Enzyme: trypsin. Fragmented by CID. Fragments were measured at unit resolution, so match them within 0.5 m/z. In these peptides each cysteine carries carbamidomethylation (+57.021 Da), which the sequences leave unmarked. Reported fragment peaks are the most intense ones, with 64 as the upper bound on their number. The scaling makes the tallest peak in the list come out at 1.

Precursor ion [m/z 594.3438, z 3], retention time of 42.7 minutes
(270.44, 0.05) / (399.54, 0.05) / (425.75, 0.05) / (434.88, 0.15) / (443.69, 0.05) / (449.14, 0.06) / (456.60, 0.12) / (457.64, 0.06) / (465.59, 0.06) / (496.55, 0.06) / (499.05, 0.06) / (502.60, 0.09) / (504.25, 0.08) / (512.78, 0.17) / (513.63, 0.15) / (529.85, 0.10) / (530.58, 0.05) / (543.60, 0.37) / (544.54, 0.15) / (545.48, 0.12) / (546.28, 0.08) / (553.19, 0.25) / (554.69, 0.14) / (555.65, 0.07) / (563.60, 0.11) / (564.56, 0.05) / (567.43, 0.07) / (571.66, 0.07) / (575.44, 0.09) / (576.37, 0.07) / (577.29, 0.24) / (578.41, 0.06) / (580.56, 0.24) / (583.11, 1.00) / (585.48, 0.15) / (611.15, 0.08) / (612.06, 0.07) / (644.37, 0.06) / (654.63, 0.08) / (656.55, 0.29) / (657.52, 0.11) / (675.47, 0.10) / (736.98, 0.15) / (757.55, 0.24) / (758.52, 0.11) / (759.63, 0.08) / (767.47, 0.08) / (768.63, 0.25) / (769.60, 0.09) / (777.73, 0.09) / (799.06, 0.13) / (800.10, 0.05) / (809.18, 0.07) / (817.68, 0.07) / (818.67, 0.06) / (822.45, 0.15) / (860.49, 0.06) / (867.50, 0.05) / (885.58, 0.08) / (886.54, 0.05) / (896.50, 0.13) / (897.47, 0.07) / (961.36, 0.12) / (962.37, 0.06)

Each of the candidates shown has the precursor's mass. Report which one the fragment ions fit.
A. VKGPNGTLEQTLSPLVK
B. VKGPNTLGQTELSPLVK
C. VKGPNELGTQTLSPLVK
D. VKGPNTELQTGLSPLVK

Chosen: A (VKGPNGTLEQTLSPLVK). Count of matched b and y ions: 18 for A, 12 for B, 15 for C and 8 for D.

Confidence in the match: near certain, 99%
Interpreted peaks:
m/z 456.60: y4
m/z 543.60: y5 +S
m/z 656.55: y6 +L
m/z 757.55: y7 +T
m/z 885.58: y8 +Q
m/z 777.73: y15 2+
m/z 496.55: b5
m/z 767.47: b8 +GTL
m/z 896.50: b9 +E
m/z 512.78: b10 2+ +Q
m/z 563.60: b11 2+ +T
m/z 611.15: b12-H2O 2+
m/z 654.63: b7 or b13-H2O 2+
m/z 768.63: b15 2+ or y15-H2O 2+
m/z 544.54: y5 M+1
m/z 657.52: y6 M+1
m/z 758.52: y7 M+1
m/z 886.54: y8 M+1
m/z 897.47: b9 M+1